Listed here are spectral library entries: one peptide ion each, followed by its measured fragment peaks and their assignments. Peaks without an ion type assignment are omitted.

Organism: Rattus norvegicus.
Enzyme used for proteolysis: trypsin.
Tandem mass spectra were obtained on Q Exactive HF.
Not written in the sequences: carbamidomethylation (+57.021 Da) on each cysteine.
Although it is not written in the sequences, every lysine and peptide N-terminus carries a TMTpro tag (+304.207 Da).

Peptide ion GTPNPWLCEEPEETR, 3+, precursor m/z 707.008
[158.092]=12 (y1-NH3);
[159.092]=33 (Imm-W);
[175.119]=45 (y1);
[212.103]=60 (int. PN);
[227.103]=20 (int. EP);
[256.145]=166 (int. PW-CO);
[262.085]=17 (int. CE-CO);
[274.122]=14 (int. LC);
[276.167]=94 (y2);
[284.139]=119 (int. PW);
[290.081]=27 (int. CE);
[305.214]=12 (tag ion);
[356.145]=28 (int. EEP);
[362.236]=36 (b1);
[397.223]=15 (int. PWL);
[405.209]=28 (y3);
[419.123]=26 (int. CEE);
[435.289]=30 (a2);
[445.273]=31 (b2-H2O);
[457.193]=10 (int. PEET);
[463.284]=278 (b2);
[532.341]=24 (a3);
[534.252]=15 (y4);
[542.326]=22 (b3-H2O);
[560.336]=21 (b3);
[614.278]=48 (y5-NH3);
[631.305]=334 (y5);
[646.385]=74 (a4);
[656.369]=36 (b4-H2O);
[657.351]=21 (b4-NH3);
[674.379]=1000 (b4);
[742.337]=30 (y6-H2O);
[754.405]=38 (b5-NH3);
[760.347]=124 (y6);
[771.432]=56 (b5);
[871.379]=31 (y7-H2O);
[889.390]=131 (y7);
[929.517]=60 (a6);
[940.484]=40 (b6-NH3);
[957.511]=36 (b6);
[1032.399]=42 (y8-NH3);
[1049.420]=408 (y8);
[1070.596]=22 (b7);
[1162.504]=326 (y9)
Confidence: 99%

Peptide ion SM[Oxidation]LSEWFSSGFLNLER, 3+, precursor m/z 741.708
[120.081]=1000 (Imm-F);
[159.092]=939 (Imm-W);
[175.119]=221 (y1);
[228.134]=69 (int. LN);
[305.214]=106 (tag ion);
[392.247]=97 (b1);
[521.270]=88 (b2-H2O);
[531.289]=124 (y4);
[539.282]=294 (b2);
[624.370]=72 (a3);
[644.373]=179 (y5);
[652.364]=237 (b3);
[675.399]=68 (b4-CH4SO);
[721.388]=108 (b4-H2O);
[739.398]=212 (b4);
[791.443]=120 (y6);
[804.442]=245 (b5-CH4SO);
[840.443]=84 (a5);
[848.462]=379 (y7);
[850.428]=152 (b5-H2O);
[868.439]=915 (b5);
[935.494]=442 (y8);
[990.521]=115 (b6-CH4SO);
[1022.526]=899 (y9);
[1026.525]=71 (a6);
[1054.520]=238 (b6);
[1151.580]=64 (y10-H2O);
[1169.595]=443 (y10);
[1355.675]=102 (y11)
Confidence: 99%

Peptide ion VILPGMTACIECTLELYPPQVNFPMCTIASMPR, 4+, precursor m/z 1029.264
[136.076]=93 (Imm-Y);
[175.119]=66 (y1);
[226.119]=71 (int. PQ);
[232.075]=62 (int. AC);
[272.172]=81 (y2);
[323.171]=104 (int. PPQ);
[403.165]=57 (int. CIE);
[404.283]=101 (b1);
[422.240]=86 (int. PPQV);
[517.367]=229 (b2);
[536.283]=87 (int. PPQVN);
[561.281]=83 (y5);
[630.451]=769 (b3);
[683.351]=127 (int. PPQVNF);
[775.413]=61 (y7);
[784.526]=210 (b5);
[915.565]=215 (b6);
[935.443]=95 (y8);
[998.603]=106 (b7-H2O);
[1016.614]=220 (b7);
[1066.483]=74 (y9);
[1069.640]=179 (b8-H2O);
[1087.651]=254 (b8);
[1163.537]=770 (y10);
[1247.682]=175 (b9);
[1310.606]=182 (y11);
[1360.767]=109 (b10);
[1424.649]=235 (y12);
[1489.807]=124 (b11);
[1523.716]=118 (y13);
[1748.829]=183 (y15);
[1845.880]=1000 (y16)
Confidence: 99%

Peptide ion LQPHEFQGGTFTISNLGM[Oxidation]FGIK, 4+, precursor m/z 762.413
[120.081]=237 (Imm-F);
[202.082]=32 (int. SN);
[205.064]=44 (int. GM[Oxidation]);
[305.214]=54 (tag ion);
[418.299]=86 (b1);
[451.320]=700 (y1);
[546.357]=227 (b2);
[564.404]=170 (y2);
[621.426]=468 (y3);
[752.474]=88 (a4);
[768.494]=308 (y4);
[780.469]=158 (b4);
[851.532]=47 (y5-CH4SO);
[908.555]=106 (y6-CH4SO);
[909.511]=244 (b5);
[972.560]=73 (y6);
[1056.581]=156 (b6);
[1156.644]=41 (a7);
[1184.639]=240 (b7);
[1241.663]=120 (b8);
[1298.682]=185 (b9);
[1371.736]=55 (a10);
[1381.719]=465 (b10-H2O);
[1399.730]=342 (b10);
[1518.804]=96 (a11);
[1528.787]=239 (b11-H2O);
[1546.799]=279 (b11);
[1619.851]=54 (a12);
[1629.835]=1000 (b12-H2O);
[1647.846]=459 (b12);
[1742.919]=163 (b13-H2O);
[1760.925]=74 (b13);
[1829.946]=239 (b14-H2O);
[1847.962]=122 (b14);
[1944.992]=110 (b15-NH3);
[1962.004]=139 (b15);
[2075.091]=39 (b16);
[2076.093]=58 (b16 13C);
[2115.086]=86 (b17-NH3);
[2132.112]=34 (b17)
Confidence: 99%